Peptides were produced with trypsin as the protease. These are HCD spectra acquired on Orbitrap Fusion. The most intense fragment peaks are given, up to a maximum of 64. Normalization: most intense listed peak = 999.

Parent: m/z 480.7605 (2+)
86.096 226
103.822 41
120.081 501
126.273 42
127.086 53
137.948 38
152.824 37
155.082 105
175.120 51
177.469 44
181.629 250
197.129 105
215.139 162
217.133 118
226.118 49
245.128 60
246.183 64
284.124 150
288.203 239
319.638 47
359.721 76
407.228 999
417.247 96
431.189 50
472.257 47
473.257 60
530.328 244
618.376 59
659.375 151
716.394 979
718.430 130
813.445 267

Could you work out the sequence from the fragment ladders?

The precursor ion at m/z 480.7605 carries charge 2+, so its neutral mass is 959.506 Da.

In the y series, reading runs from the C-terminus and begins at water plus a proton (19.018):
y1 175.120: +156.102 = R
y2 288.203: +113.083 = L/I
y3 417.247: +129.044 = E
y4 530.328: +113.081 = L/I
y5 659.375: +129.047 = E
y6 716.394: +57.019 = G
y7 813.445: +97.051 = P
From the last y ion up to MH+: 147.07 = F

b series read N-terminus first; origin at a proton (1.007):
b2 245.128: +244.121 = a mass that would fit F + P, or L/I + M
b ion 431.189: +186.061 = a mass that would fit W, or A + D, or E + G

Match = FPGEIELR, mass (calc.) = 959.508 Da. The masses do not tell L from I, so that choice is not read from the ladders.

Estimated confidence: 99%
Peak identities:
- y7++, 407.23
- y6, 716.39
- immonium F, 120.08
- y7, 813.45
- y4, 530.33
- y2, 288.20
- immonium L/I, 86.10
- y5, 659.38
- internal PGE, 284.12
- a2, 217.13
- internal PG, 155.08
- y3, 417.25
- b2, 245.13
- internal PG-CO, 127.09
- y1, 175.12
- b4, 431.19